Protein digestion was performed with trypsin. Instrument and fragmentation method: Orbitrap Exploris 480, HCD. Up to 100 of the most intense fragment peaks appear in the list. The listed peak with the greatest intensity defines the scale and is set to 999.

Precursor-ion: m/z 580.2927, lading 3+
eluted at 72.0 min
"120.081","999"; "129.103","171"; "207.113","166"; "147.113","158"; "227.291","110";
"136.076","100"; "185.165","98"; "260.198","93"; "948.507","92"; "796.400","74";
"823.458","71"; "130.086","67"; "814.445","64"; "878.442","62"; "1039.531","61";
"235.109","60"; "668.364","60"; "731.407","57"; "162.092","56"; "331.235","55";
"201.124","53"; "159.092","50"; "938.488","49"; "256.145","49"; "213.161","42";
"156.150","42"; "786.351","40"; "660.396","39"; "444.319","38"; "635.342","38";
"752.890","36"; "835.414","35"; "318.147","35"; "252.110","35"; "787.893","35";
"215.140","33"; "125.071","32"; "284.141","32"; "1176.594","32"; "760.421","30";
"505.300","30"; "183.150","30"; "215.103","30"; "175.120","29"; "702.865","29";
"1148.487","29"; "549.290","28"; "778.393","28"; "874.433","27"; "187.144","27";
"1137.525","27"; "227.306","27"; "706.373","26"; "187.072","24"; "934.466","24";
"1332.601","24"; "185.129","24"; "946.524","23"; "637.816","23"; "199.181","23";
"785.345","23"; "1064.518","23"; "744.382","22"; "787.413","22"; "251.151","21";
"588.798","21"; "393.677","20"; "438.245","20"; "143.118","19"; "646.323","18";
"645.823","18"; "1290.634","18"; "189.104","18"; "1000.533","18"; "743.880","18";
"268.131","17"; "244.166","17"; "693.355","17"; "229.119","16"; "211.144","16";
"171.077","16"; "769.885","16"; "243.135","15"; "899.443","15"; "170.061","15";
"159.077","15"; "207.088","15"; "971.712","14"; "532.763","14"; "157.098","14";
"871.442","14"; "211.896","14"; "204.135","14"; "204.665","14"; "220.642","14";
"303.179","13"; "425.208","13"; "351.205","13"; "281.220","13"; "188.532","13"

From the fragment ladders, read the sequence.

At charge 3+, a precursor m/z of 580.2927 gives a neutral mass of 1737.856 Da.

Starting from water plus a proton (19.018), the y series reads from the C-terminus:
y1 147.113: +128.095 = K
y2 260.198: +113.085 = L/I
y3 331.235: +71.037 = A
y4 444.319: +113.084 = L/I
y6 660.396: +216.077 = a gap (could be D + T, or E + S, in either order)
y7 823.458: +163.062 = Y
y8 938.488: +115.030 = perhaps D
y9 1039.531: +101.043 = T
y10 1176.594: +137.063 = H
y11 1290.634: +114.040 = N
Gap from the last y ion to MH+: 448.23 = unidentified residues

That gives <448.23>NHT<115.030>Y<216.077>LALK; these steps do not settle the rest. L is written for L/I.

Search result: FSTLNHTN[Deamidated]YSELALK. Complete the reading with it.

448.23 Da is FSTL, whose residues add up to 448.232.
115.030 Da is N[Deamidated], whose residues add up to 115.027.
216.077 Da is SE, whose residues add up to 216.075.
The peptide's calculated mass is 1737.857 Da.

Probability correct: 99%
Identified fragments: y1 at 147.11, y2 at 260.20, y3 at 331.24, y4 at 444.32, y6 at 660.40, y7 at 823.46, y8 at 938.49, y9 at 1039.53, y10 at 1176.59, y10++ at 588.80, y11 at 1290.63, y11++ at 645.82, y13++ at 752.89, y14++ at 796.40, b2 at 235.11, y1-H2O at 129.10, y1-NH3 at 130.09, y12-H2O++ at 693.36, y13-H2O++ at 743.88, y13-NH3++ at 744.38, b3-H2O at 318.15, a2 at 207.11, internal-LA at 185.13, internal-TL-CO at 187.14, internal-TL at 215.14, internal-EL at 243.14, internal-NH at 252.11, immonium F at 120.08, immonium Y at 136.08, y11++ 13C at 646.32